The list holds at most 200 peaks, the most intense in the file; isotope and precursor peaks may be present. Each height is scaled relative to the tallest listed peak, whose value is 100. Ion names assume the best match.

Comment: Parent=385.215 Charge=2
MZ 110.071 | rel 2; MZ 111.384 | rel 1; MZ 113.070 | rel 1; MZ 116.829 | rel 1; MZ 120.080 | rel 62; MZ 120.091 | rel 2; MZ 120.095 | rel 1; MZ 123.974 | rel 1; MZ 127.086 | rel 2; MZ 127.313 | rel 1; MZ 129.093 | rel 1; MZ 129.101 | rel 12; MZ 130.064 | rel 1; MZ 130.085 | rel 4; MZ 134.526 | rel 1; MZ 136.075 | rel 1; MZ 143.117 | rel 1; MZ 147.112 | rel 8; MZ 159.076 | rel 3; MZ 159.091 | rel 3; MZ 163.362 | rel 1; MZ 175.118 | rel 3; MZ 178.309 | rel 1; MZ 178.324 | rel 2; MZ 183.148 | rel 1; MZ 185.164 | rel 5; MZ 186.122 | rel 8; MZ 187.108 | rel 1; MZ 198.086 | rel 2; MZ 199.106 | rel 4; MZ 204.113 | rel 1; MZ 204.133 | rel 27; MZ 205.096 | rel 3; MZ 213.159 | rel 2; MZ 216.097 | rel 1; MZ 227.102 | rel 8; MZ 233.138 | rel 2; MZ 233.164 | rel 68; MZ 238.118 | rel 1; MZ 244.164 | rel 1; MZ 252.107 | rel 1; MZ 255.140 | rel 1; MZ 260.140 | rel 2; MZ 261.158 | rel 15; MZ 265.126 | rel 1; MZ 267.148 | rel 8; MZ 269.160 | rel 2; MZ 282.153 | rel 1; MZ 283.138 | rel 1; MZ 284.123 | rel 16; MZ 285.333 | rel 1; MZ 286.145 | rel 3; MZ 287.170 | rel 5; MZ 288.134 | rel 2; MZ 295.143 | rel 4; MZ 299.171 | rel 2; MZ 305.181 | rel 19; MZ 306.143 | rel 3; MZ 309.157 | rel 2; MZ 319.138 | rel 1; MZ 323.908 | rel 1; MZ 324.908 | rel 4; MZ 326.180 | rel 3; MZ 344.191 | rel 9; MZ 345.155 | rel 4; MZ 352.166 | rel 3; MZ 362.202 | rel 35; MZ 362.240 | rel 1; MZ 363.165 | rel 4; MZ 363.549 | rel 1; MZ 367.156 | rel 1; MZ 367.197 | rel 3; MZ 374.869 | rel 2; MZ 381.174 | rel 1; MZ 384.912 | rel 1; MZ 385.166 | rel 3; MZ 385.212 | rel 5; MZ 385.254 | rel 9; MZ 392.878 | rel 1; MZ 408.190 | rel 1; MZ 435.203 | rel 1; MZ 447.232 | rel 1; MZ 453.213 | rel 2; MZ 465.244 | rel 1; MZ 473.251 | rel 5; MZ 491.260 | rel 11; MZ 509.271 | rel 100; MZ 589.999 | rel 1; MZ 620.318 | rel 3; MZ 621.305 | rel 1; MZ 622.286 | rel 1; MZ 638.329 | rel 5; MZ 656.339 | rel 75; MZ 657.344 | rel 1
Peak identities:
m/z 147.112: y1
m/z 204.133: y2
m/z 305.181: y3
m/z 362.202: y4
m/z 509.271: y5
m/z 255.140: y5++
m/z 656.339: y6
m/z 261.158: b2
m/z 465.244: b4
m/z 129.101: y1-H2O
m/z 130.085: y1-NH3
m/z 186.122: y2-H2O
m/z 187.108: y2-NH3
m/z 287.170: y3-H2O
m/z 344.191: y4-H2O
m/z 491.260: y5-H2O
m/z 638.329: y6-H2O
m/z 447.232: b4-H2O
m/z 233.164: a2
m/z 385.212: precursor++
m/z 159.076: internal-GT
m/z 198.086: internal-GTG-H2O
m/z 205.096: internal-FG
m/z 216.097: internal-GTG
m/z 267.148: internal-FF-CO
m/z 288.134: internal-FGT-H2O
m/z 295.143: internal-FF
m/z 306.143: internal-FGT
m/z 352.166: internal-FFG
m/z 363.165: internal-FGTG
m/z 453.213: internal-FFGT
m/z 120.080: immonium F
m/z 657.344: y6 M+1
Suggested sequence: IFFGTGK
Confidence in the match: 0.99
Competing matches: n/a
Mods: none; Formula: C38H56N8O9; Theoretical neutral mass: 768.4170 Da; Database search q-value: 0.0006; Order taken from the database: none

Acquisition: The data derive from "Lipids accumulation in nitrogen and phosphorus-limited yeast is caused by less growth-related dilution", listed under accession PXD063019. Species in the dataset: Yarrowia lipolytica and Rhodotorula toruloides. Recorded for this sample: strain: IFO0880; material: cells; method: label-free data-dependent acquisition, Orbitrap Fusion Lumos. Proteins were digested with trypsin. Ions fragmented via HCD.